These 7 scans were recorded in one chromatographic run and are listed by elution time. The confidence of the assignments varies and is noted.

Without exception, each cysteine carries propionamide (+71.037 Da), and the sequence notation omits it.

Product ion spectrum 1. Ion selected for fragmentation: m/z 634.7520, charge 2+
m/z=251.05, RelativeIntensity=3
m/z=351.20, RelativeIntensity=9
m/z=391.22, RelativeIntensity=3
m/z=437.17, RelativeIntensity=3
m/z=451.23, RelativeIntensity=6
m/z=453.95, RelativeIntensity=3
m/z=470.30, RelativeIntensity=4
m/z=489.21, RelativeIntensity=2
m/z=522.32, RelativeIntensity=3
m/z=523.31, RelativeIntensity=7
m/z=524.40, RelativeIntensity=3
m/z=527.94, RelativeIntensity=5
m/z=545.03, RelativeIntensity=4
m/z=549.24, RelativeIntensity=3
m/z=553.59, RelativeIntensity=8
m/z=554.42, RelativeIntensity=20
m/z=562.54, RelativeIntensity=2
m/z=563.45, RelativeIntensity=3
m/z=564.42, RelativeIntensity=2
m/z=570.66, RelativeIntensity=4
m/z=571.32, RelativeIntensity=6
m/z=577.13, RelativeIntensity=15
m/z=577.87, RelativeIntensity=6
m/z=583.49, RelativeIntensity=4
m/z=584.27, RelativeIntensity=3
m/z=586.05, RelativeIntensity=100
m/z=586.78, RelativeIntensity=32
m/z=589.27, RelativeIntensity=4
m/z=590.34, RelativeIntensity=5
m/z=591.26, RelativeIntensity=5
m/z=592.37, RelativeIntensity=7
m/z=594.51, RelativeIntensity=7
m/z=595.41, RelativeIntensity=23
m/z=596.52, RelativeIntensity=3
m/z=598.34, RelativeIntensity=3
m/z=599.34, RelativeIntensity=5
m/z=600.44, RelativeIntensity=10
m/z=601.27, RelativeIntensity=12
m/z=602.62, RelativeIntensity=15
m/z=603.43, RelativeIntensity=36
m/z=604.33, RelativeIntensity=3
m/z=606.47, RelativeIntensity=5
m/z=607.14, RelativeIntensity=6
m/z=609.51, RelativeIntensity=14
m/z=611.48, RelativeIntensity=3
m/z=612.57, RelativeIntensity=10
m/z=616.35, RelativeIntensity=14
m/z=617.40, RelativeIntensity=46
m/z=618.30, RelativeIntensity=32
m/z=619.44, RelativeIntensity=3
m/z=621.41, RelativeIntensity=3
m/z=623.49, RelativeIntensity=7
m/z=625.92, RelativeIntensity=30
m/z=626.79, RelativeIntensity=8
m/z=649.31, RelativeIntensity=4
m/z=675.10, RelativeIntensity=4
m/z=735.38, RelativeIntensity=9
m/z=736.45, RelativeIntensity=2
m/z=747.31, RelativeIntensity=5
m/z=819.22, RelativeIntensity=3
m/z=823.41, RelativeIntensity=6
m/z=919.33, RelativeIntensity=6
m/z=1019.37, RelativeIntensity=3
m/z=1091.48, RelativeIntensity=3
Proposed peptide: none found

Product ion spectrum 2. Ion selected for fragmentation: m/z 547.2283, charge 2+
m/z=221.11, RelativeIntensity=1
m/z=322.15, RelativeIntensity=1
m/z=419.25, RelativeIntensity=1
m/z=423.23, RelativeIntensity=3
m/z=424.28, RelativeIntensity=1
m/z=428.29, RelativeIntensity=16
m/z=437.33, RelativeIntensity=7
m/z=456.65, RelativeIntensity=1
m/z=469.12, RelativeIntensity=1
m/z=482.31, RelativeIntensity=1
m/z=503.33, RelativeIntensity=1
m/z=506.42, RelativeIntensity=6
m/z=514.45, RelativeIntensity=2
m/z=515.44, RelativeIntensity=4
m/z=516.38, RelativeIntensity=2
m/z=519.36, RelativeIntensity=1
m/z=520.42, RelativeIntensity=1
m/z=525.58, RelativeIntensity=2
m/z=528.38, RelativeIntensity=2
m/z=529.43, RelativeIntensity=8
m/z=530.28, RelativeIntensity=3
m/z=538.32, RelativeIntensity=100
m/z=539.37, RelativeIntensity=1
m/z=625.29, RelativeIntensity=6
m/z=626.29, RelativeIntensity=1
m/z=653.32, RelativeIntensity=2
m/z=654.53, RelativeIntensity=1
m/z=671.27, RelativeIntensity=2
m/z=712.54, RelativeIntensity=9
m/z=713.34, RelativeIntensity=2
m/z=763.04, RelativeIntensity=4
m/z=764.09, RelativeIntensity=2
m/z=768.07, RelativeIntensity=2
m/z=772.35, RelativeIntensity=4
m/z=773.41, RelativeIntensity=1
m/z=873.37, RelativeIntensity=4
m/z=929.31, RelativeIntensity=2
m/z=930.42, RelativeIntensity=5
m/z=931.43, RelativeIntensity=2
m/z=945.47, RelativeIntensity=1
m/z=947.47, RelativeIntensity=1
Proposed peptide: YGTM(+15.99)SDFEK
Conf.: almost certain, 99%
Molecular formula: C47H68N10O18S | Precursor mass error: -1.2 ppm
Assigned peaks:
m/z=221.11, RelativeIntensity=1, ion=?
m/z=322.15, RelativeIntensity=1, ion=?
m/z=419.25, RelativeIntensity=1, ion=?
m/z=423.23, RelativeIntensity=3, ion=y3
m/z=424.28, RelativeIntensity=1, ion=y3 13C
m/z=428.29, RelativeIntensity=16, ion=y7-18^2+
m/z=437.33, RelativeIntensity=7, ion=y7^2+
m/z=456.65, RelativeIntensity=1, ion=?
m/z=469.12, RelativeIntensity=1, ion=?
m/z=482.31, RelativeIntensity=1, ion=?
m/z=503.33, RelativeIntensity=1, ion=?
m/z=506.42, RelativeIntensity=6, ion=?
m/z=514.45, RelativeIntensity=2, ion=?
m/z=515.44, RelativeIntensity=4, ion=?
m/z=516.38, RelativeIntensity=2, ion=?
m/z=519.36, RelativeIntensity=1, ion=?
m/z=520.42, RelativeIntensity=1, ion=?
m/z=525.58, RelativeIntensity=2, ion=?
m/z=528.38, RelativeIntensity=2, ion=?
m/z=529.43, RelativeIntensity=8, ion=?
m/z=530.28, RelativeIntensity=3, ion=?
m/z=538.32, RelativeIntensity=100, ion=?
m/z=539.37, RelativeIntensity=1, ion=?
m/z=625.29, RelativeIntensity=6, ion=y5
m/z=626.29, RelativeIntensity=1, ion=y5 13C
m/z=653.32, RelativeIntensity=2, ion=?
m/z=654.53, RelativeIntensity=1, ion=?
m/z=671.27, RelativeIntensity=2, ion=?
m/z=712.54, RelativeIntensity=9, ion=?
m/z=713.34, RelativeIntensity=2, ion=?
m/z=763.04, RelativeIntensity=4, ion=?
m/z=764.09, RelativeIntensity=2, ion=?
m/z=768.07, RelativeIntensity=2, ion=?
m/z=772.35, RelativeIntensity=4, ion=y6
m/z=773.41, RelativeIntensity=1, ion=y6 13C
m/z=873.37, RelativeIntensity=4, ion=y7
m/z=929.31, RelativeIntensity=2, ion=b8-18
m/z=930.42, RelativeIntensity=5, ion=y8
m/z=931.43, RelativeIntensity=2, ion=y8 13C
m/z=945.47, RelativeIntensity=1, ion=?
m/z=947.47, RelativeIntensity=1, ion=?

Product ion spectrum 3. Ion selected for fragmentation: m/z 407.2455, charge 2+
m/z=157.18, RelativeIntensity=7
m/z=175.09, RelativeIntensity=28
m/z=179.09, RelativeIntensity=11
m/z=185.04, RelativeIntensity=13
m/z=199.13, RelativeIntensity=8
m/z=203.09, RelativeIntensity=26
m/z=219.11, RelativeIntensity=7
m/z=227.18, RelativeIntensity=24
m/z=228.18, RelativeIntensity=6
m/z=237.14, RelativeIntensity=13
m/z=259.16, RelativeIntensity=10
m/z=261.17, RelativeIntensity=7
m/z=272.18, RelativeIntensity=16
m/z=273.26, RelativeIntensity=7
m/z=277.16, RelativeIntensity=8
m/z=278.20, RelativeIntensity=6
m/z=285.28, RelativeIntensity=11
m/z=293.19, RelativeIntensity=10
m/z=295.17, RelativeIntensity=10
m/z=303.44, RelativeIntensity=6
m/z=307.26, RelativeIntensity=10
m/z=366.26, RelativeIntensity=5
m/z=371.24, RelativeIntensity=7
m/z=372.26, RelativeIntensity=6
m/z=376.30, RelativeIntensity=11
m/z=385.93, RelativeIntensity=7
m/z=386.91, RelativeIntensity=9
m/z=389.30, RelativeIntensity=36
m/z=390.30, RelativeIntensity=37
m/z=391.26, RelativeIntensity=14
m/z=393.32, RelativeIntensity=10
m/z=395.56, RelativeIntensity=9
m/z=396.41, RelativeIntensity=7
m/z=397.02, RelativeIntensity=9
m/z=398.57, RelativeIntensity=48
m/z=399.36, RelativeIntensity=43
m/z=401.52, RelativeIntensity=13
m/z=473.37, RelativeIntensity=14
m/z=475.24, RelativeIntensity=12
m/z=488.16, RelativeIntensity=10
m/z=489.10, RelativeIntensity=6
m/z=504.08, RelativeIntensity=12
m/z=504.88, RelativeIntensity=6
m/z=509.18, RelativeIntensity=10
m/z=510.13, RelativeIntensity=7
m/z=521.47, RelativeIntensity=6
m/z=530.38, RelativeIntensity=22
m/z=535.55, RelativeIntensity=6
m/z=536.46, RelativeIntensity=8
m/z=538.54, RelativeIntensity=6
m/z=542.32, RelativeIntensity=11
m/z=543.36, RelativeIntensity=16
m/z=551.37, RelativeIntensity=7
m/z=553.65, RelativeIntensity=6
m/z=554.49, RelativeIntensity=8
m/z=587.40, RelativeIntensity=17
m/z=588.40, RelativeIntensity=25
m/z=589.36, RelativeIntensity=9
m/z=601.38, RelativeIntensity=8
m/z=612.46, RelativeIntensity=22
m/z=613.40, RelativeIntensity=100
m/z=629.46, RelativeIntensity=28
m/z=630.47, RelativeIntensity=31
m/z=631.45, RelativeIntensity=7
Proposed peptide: LIVTDPR
Conf.: more likely than not, 70%
Assigned peaks:
m/z=157.18, RelativeIntensity=7, ion=y1-18
m/z=175.09, RelativeIntensity=28, ion=y1
m/z=179.09, RelativeIntensity=11, ion=?
m/z=185.04, RelativeIntensity=13, ion=?
m/z=199.13, RelativeIntensity=8, ion=a2
m/z=203.09, RelativeIntensity=26, ion=?
m/z=219.11, RelativeIntensity=7, ion=?
m/z=227.18, RelativeIntensity=24, ion=b2
m/z=228.18, RelativeIntensity=6, ion=?
m/z=237.14, RelativeIntensity=13, ion=?
m/z=259.16, RelativeIntensity=10, ion=?
m/z=261.17, RelativeIntensity=7, ion=?
m/z=272.18, RelativeIntensity=16, ion=y2
m/z=273.26, RelativeIntensity=7, ion=?
m/z=277.16, RelativeIntensity=8, ion=?
m/z=278.20, RelativeIntensity=6, ion=?
m/z=285.28, RelativeIntensity=11, ion=?
m/z=293.19, RelativeIntensity=10, ion=?
m/z=295.17, RelativeIntensity=10, ion=?
m/z=303.44, RelativeIntensity=6, ion=?
m/z=307.26, RelativeIntensity=10, ion=?
m/z=366.26, RelativeIntensity=5, ion=?
m/z=371.24, RelativeIntensity=7, ion=?
m/z=372.26, RelativeIntensity=6, ion=?
m/z=376.30, RelativeIntensity=11, ion=?
m/z=385.93, RelativeIntensity=7, ion=?
m/z=386.91, RelativeIntensity=9, ion=?
m/z=389.30, RelativeIntensity=36, ion=?
m/z=390.30, RelativeIntensity=37, ion=?
m/z=391.26, RelativeIntensity=14, ion=?
m/z=393.32, RelativeIntensity=10, ion=?
m/z=395.56, RelativeIntensity=9, ion=?
m/z=396.41, RelativeIntensity=7, ion=?
m/z=397.02, RelativeIntensity=9, ion=?
m/z=398.57, RelativeIntensity=48, ion=parent-18^2+
m/z=399.36, RelativeIntensity=43, ion=?
m/z=401.52, RelativeIntensity=13, ion=?
m/z=473.37, RelativeIntensity=14, ion=?
m/z=475.24, RelativeIntensity=12, ion=?
m/z=488.16, RelativeIntensity=10, ion=y4
m/z=489.10, RelativeIntensity=6, ion=?
m/z=504.08, RelativeIntensity=12, ion=?
m/z=504.88, RelativeIntensity=6, ion=?
m/z=509.18, RelativeIntensity=10, ion=?
m/z=510.13, RelativeIntensity=7, ion=?
m/z=521.47, RelativeIntensity=6, ion=?
m/z=530.38, RelativeIntensity=22, ion=?
m/z=535.55, RelativeIntensity=6, ion=?
m/z=536.46, RelativeIntensity=8, ion=?
m/z=538.54, RelativeIntensity=6, ion=?
m/z=542.32, RelativeIntensity=11, ion=b5
m/z=543.36, RelativeIntensity=16, ion=?
m/z=551.37, RelativeIntensity=7, ion=?
m/z=553.65, RelativeIntensity=6, ion=?
m/z=554.49, RelativeIntensity=8, ion=?
m/z=587.40, RelativeIntensity=17, ion=y5
m/z=588.40, RelativeIntensity=25, ion=?
m/z=589.36, RelativeIntensity=9, ion=?
m/z=601.38, RelativeIntensity=8, ion=?
m/z=612.46, RelativeIntensity=22, ion=?
m/z=613.40, RelativeIntensity=100, ion=?
m/z=629.46, RelativeIntensity=28, ion=?
m/z=630.47, RelativeIntensity=31, ion=?
m/z=631.45, RelativeIntensity=7, ion=?

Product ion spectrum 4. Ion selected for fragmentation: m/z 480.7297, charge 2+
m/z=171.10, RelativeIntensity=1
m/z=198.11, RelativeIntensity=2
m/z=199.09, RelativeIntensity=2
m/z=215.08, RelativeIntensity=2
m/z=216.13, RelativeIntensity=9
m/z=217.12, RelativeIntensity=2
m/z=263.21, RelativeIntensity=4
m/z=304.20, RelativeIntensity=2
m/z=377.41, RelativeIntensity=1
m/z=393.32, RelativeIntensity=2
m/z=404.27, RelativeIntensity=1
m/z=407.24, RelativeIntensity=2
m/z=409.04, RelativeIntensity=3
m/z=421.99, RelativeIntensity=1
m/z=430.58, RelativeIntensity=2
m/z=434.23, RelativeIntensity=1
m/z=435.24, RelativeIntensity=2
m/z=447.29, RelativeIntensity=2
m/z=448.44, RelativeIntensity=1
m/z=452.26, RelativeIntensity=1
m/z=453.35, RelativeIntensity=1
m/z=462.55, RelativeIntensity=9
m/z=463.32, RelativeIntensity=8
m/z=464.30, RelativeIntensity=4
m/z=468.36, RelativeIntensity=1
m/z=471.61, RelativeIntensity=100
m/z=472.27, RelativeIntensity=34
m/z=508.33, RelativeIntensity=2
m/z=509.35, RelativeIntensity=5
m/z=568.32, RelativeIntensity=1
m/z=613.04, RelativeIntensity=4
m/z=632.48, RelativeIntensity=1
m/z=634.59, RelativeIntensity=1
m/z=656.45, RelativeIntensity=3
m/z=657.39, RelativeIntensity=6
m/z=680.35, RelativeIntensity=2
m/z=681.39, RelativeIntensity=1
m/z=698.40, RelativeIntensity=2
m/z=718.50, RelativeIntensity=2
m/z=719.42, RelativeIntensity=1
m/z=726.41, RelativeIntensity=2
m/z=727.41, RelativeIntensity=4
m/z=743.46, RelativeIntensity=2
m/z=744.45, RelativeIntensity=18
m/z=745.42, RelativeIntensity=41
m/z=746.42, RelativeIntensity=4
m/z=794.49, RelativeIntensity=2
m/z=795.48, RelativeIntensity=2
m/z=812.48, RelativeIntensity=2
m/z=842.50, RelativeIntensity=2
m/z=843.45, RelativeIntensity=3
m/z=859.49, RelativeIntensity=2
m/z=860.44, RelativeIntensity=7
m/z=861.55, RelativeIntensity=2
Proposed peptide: unknown

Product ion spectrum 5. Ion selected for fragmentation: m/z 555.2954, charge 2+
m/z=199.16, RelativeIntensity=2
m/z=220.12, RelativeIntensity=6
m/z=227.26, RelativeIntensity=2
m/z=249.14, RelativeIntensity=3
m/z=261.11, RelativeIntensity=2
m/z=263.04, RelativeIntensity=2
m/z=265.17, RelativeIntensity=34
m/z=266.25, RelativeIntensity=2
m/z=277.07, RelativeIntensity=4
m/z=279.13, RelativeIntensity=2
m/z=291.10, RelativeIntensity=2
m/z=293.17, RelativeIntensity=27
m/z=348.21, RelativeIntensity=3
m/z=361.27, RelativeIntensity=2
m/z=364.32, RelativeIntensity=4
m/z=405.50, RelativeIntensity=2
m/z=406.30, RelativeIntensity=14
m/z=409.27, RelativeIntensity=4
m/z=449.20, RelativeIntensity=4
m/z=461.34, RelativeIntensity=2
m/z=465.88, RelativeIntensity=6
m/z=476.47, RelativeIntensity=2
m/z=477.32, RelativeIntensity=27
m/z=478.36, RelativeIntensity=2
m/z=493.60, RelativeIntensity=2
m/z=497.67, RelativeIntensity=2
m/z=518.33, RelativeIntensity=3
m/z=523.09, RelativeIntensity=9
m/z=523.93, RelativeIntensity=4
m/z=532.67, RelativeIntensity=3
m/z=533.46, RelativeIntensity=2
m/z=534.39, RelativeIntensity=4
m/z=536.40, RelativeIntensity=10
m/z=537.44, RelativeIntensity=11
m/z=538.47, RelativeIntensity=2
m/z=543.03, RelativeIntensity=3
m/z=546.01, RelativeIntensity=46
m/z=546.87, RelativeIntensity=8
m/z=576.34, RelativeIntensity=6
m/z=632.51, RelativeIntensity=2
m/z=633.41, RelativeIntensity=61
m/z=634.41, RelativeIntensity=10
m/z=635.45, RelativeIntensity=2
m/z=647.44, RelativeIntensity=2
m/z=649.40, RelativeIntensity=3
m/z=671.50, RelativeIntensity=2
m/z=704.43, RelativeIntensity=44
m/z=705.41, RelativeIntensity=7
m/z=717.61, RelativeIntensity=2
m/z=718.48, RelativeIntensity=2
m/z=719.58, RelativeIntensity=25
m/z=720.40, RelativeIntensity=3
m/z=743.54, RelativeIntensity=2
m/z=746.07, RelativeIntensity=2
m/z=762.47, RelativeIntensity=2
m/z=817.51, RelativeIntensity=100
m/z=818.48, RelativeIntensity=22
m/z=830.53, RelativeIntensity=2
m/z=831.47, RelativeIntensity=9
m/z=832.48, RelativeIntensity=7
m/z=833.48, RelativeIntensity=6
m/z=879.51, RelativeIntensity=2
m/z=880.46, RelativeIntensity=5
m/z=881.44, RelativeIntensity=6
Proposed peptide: EYILKDSNK
Conf.: about even, 40%
Assigned peaks:
m/z=199.16, RelativeIntensity=2, ion=?
m/z=220.12, RelativeIntensity=6, ion=?
m/z=227.26, RelativeIntensity=2, ion=?
m/z=249.14, RelativeIntensity=3, ion=?
m/z=261.11, RelativeIntensity=2, ion=?
m/z=263.04, RelativeIntensity=2, ion=?
m/z=265.17, RelativeIntensity=34, ion=a2
m/z=266.25, RelativeIntensity=2, ion=?
m/z=277.07, RelativeIntensity=4, ion=?
m/z=279.13, RelativeIntensity=2, ion=?
m/z=291.10, RelativeIntensity=2, ion=?
m/z=293.17, RelativeIntensity=27, ion=b2
m/z=348.21, RelativeIntensity=3, ion=y3
m/z=361.27, RelativeIntensity=2, ion=?
m/z=364.32, RelativeIntensity=4, ion=?
m/z=405.50, RelativeIntensity=2, ion=?
m/z=406.30, RelativeIntensity=14, ion=b3
m/z=409.27, RelativeIntensity=4, ion=?
m/z=449.20, RelativeIntensity=4, ion=?
m/z=461.34, RelativeIntensity=2, ion=?
m/z=465.88, RelativeIntensity=6, ion=?
m/z=476.47, RelativeIntensity=2, ion=?
m/z=477.32, RelativeIntensity=27, ion=?
m/z=478.36, RelativeIntensity=2, ion=?
m/z=493.60, RelativeIntensity=2, ion=?
m/z=497.67, RelativeIntensity=2, ion=?
m/z=518.33, RelativeIntensity=3, ion=?
m/z=523.09, RelativeIntensity=9, ion=?
m/z=523.93, RelativeIntensity=4, ion=?
m/z=532.67, RelativeIntensity=3, ion=?
m/z=533.46, RelativeIntensity=2, ion=?
m/z=534.39, RelativeIntensity=4, ion=?
m/z=536.40, RelativeIntensity=10, ion=?
m/z=537.44, RelativeIntensity=11, ion=?
m/z=538.47, RelativeIntensity=2, ion=?
m/z=543.03, RelativeIntensity=3, ion=?
m/z=546.01, RelativeIntensity=46, ion=parent-18^2+
m/z=546.87, RelativeIntensity=8, ion=?
m/z=576.34, RelativeIntensity=6, ion=?
m/z=632.51, RelativeIntensity=2, ion=?
m/z=633.41, RelativeIntensity=61, ion=?
m/z=634.41, RelativeIntensity=10, ion=?
m/z=635.45, RelativeIntensity=2, ion=?
m/z=647.44, RelativeIntensity=2, ion=?
m/z=649.40, RelativeIntensity=3, ion=?
m/z=671.50, RelativeIntensity=2, ion=?
m/z=704.43, RelativeIntensity=44, ion=y6
m/z=705.41, RelativeIntensity=7, ion=y6 13C
m/z=717.61, RelativeIntensity=2, ion=?
m/z=718.48, RelativeIntensity=2, ion=?
m/z=719.58, RelativeIntensity=25, ion=?
m/z=720.40, RelativeIntensity=3, ion=?
m/z=743.54, RelativeIntensity=2, ion=?
m/z=746.07, RelativeIntensity=2, ion=?
m/z=762.47, RelativeIntensity=2, ion=?
m/z=817.51, RelativeIntensity=100, ion=y7
m/z=818.48, RelativeIntensity=22, ion=y7 13C
m/z=830.53, RelativeIntensity=2, ion=?
m/z=831.47, RelativeIntensity=9, ion=b7-18
m/z=832.48, RelativeIntensity=7, ion=?
m/z=833.48, RelativeIntensity=6, ion=?
m/z=879.51, RelativeIntensity=2, ion=?
m/z=880.46, RelativeIntensity=5, ion=?
m/z=881.44, RelativeIntensity=6, ion=?

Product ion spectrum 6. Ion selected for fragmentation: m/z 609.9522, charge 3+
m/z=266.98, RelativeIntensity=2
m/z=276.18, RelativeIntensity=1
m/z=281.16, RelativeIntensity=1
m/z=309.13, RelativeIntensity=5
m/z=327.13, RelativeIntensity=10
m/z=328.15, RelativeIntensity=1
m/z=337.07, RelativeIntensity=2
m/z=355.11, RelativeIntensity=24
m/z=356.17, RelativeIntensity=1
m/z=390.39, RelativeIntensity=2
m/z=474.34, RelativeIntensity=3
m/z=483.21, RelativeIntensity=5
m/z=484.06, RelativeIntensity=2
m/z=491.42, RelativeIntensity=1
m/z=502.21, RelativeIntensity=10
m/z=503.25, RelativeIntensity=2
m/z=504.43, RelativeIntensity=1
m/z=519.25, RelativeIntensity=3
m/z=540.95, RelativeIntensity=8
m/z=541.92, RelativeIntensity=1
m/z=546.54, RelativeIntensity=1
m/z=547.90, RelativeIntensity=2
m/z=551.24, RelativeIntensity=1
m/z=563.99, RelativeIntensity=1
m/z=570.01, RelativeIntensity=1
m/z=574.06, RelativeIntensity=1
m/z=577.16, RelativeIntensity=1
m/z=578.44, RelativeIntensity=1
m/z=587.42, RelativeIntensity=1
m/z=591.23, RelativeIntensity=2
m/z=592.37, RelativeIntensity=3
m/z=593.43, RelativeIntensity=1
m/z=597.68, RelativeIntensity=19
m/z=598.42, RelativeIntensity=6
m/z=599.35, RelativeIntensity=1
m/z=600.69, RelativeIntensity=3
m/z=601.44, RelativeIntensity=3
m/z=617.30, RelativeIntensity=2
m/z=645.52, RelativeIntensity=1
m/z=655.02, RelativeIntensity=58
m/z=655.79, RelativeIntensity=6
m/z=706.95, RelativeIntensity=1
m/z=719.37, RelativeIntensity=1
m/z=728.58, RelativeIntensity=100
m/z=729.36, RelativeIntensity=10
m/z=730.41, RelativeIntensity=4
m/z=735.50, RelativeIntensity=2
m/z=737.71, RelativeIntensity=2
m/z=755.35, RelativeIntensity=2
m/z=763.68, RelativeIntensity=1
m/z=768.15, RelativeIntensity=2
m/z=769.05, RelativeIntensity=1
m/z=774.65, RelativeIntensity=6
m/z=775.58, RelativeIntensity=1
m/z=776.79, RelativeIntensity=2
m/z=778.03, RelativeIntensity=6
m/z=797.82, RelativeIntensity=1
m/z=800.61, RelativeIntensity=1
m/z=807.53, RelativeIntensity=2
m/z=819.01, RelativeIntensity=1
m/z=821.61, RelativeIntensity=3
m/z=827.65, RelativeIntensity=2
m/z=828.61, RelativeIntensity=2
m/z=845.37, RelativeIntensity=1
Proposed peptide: EGSVFDIDWPKYDEK
Conf.: almost certain, 99%
Molecular formula: C84H118N18O28 | Precursor mass error: -0.8 ppm
Assigned peaks:
m/z=266.98, RelativeIntensity=2, ion=?
m/z=276.18, RelativeIntensity=1, ion=?
m/z=281.16, RelativeIntensity=1, ion=?
m/z=309.13, RelativeIntensity=5, ion=?
m/z=327.13, RelativeIntensity=10, ion=?
m/z=328.15, RelativeIntensity=1, ion=?
m/z=337.07, RelativeIntensity=2, ion=?
m/z=355.11, RelativeIntensity=24, ion=b4-18 or y8-18^3+
m/z=356.17, RelativeIntensity=1, ion=?
m/z=390.39, RelativeIntensity=2, ion=?
m/z=474.34, RelativeIntensity=3, ion=?
m/z=483.21, RelativeIntensity=5, ion=y7^2+
m/z=484.06, RelativeIntensity=2, ion=?
m/z=491.42, RelativeIntensity=1, ion=?
m/z=502.21, RelativeIntensity=10, ion=b5-18
m/z=503.25, RelativeIntensity=2, ion=b5-18 13C
m/z=504.43, RelativeIntensity=1, ion=?
m/z=519.25, RelativeIntensity=3, ion=?
m/z=540.95, RelativeIntensity=8, ion=y8^2+
m/z=541.92, RelativeIntensity=1, ion=?
m/z=546.54, RelativeIntensity=1, ion=?
m/z=547.90, RelativeIntensity=2, ion=?
m/z=551.24, RelativeIntensity=1, ion=?
m/z=563.99, RelativeIntensity=1, ion=?
m/z=570.01, RelativeIntensity=1, ion=?
m/z=574.06, RelativeIntensity=1, ion=?
m/z=577.16, RelativeIntensity=1, ion=?
m/z=578.44, RelativeIntensity=1, ion=?
m/z=587.42, RelativeIntensity=1, ion=?
m/z=591.23, RelativeIntensity=2, ion=?
m/z=592.37, RelativeIntensity=3, ion=?
m/z=593.43, RelativeIntensity=1, ion=?
m/z=597.68, RelativeIntensity=19, ion=y9^2+
m/z=598.42, RelativeIntensity=6, ion=?
m/z=599.35, RelativeIntensity=1, ion=?
m/z=600.69, RelativeIntensity=3, ion=?
m/z=601.44, RelativeIntensity=3, ion=?
m/z=617.30, RelativeIntensity=2, ion=?
m/z=645.52, RelativeIntensity=1, ion=?
m/z=655.02, RelativeIntensity=58, ion=y10^2+
m/z=655.79, RelativeIntensity=6, ion=?
m/z=706.95, RelativeIntensity=1, ion=?
m/z=719.37, RelativeIntensity=1, ion=?
m/z=728.58, RelativeIntensity=100, ion=y11^2+
m/z=729.36, RelativeIntensity=10, ion=?
m/z=730.41, RelativeIntensity=4, ion=?
m/z=735.50, RelativeIntensity=2, ion=?
m/z=737.71, RelativeIntensity=2, ion=?
m/z=755.35, RelativeIntensity=2, ion=?
m/z=763.68, RelativeIntensity=1, ion=?
m/z=768.15, RelativeIntensity=2, ion=?
m/z=769.05, RelativeIntensity=1, ion=?
m/z=774.65, RelativeIntensity=6, ion=?
m/z=775.58, RelativeIntensity=1, ion=?
m/z=776.79, RelativeIntensity=2, ion=b13^2+
m/z=778.03, RelativeIntensity=6, ion=y12^2+
m/z=797.82, RelativeIntensity=1, ion=?
m/z=800.61, RelativeIntensity=1, ion=?
m/z=807.53, RelativeIntensity=2, ion=?
m/z=819.01, RelativeIntensity=1, ion=?
m/z=821.61, RelativeIntensity=3, ion=y13^2+
m/z=827.65, RelativeIntensity=2, ion=?
m/z=828.61, RelativeIntensity=2, ion=?
m/z=845.37, RelativeIntensity=1, ion=?

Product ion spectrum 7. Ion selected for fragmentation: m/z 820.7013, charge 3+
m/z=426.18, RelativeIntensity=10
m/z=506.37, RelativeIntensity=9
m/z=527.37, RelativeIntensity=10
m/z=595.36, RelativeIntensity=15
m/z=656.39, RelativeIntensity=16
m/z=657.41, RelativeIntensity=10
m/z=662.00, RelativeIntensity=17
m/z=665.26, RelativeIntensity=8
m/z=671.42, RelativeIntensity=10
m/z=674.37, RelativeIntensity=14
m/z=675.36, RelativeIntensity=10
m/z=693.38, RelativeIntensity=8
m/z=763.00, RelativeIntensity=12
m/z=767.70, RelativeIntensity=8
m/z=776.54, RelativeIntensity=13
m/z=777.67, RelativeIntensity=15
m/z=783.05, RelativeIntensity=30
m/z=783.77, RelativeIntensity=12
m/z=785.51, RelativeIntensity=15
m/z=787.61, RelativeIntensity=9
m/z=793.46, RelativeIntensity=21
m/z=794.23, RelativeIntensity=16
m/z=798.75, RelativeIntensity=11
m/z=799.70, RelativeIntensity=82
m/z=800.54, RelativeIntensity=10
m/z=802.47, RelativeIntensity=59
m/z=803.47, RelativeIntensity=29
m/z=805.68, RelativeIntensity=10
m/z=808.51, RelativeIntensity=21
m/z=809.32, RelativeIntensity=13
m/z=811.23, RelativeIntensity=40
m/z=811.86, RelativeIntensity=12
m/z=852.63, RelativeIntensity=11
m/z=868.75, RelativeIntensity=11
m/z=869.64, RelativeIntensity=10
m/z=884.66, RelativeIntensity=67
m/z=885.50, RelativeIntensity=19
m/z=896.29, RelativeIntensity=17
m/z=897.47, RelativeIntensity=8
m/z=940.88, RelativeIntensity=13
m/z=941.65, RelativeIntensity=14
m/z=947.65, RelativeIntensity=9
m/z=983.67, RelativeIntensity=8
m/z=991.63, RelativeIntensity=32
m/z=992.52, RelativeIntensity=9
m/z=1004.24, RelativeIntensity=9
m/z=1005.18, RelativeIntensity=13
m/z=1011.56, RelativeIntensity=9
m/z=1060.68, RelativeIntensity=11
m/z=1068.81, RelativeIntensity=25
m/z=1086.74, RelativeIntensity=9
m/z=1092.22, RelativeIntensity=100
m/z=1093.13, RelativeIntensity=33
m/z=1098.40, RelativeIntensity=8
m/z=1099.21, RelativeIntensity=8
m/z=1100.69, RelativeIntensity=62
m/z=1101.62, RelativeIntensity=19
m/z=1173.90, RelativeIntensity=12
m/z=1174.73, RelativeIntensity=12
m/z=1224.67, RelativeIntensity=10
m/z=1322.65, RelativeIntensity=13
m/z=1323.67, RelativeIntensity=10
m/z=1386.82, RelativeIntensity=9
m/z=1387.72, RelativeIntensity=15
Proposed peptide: no peptide assigned

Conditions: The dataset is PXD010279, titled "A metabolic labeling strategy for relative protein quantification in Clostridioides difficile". Source organism: Clostridioides difficile 630. Sample details: strain: 630Δerm; material: cells; extract: cytosolic protein fraction; medium: brain heart infusion (BHI) complex medium; time: late exponential phase; internal standard: 15N-labelled cells grown on 15N-CDCM. The protease used was trypsin. Precursors were fragmented using CID; instrument: LTQ Orbitrap Velos. MS2 resolution: low (0.5 m/z tolerance).